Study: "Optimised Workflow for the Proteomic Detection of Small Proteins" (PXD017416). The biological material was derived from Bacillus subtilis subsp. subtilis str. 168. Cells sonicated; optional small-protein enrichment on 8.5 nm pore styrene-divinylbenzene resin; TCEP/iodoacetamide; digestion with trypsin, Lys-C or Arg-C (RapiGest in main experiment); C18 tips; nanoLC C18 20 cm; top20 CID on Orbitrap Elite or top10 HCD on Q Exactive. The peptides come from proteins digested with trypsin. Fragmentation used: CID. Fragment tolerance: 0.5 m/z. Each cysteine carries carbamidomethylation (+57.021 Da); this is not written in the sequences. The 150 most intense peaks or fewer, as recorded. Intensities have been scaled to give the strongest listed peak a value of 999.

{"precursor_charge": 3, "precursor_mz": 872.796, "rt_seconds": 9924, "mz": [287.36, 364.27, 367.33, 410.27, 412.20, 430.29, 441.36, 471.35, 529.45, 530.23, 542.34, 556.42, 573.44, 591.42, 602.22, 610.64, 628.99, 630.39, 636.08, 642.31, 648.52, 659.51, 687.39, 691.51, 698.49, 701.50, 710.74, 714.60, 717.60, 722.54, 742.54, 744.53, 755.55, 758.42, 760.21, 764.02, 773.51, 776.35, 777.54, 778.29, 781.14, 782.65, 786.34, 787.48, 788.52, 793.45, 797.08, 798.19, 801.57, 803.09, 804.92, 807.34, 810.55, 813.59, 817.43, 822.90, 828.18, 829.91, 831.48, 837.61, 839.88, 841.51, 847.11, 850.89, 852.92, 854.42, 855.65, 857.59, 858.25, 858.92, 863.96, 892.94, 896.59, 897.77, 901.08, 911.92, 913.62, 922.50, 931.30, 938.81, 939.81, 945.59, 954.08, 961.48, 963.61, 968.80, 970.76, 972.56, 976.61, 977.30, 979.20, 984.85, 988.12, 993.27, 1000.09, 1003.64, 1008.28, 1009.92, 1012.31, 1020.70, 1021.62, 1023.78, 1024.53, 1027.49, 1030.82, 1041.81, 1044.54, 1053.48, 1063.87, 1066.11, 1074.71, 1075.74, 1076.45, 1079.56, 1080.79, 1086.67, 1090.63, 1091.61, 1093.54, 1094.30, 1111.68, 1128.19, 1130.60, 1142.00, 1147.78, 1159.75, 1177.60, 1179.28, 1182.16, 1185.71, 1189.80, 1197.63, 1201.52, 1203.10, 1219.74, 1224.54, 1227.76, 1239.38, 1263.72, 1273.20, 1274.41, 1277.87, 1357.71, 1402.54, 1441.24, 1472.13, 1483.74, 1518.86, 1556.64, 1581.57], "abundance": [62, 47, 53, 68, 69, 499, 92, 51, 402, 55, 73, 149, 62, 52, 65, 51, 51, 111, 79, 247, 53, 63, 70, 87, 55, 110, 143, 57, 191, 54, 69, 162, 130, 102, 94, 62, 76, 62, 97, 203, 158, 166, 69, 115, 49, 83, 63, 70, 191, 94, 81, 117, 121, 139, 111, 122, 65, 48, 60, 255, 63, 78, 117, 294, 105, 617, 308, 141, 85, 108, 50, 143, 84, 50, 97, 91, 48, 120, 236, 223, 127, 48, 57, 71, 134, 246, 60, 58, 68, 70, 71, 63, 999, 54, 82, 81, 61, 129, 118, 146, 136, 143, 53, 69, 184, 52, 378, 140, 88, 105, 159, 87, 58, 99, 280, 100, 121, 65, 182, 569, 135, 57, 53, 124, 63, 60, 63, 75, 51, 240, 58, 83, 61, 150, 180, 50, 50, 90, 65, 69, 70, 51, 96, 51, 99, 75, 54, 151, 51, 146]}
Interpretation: (+43.01)-IGEETFRTLETVVDDILLVPEGK [35%]
Precursor neutral mass: 2615.366 Da
Fragment assignments: 988.12 b17(2+) | 1094.30 b19(2+) | 430.29 y4 | 529.45 y5 | 1044.54 b18(2+) | 642.31 y6 | 1219.74 b10 | 1518.86 b13 | 710.74 b12(2+) | 755.55 y7 | 1090.63 b9 | 817.43 b14(2+) | 760.21 b13(2+) | 1197.63 y11 | 1091.61 b9 iso1 | 764.02 y14(2+) | 573.44 b5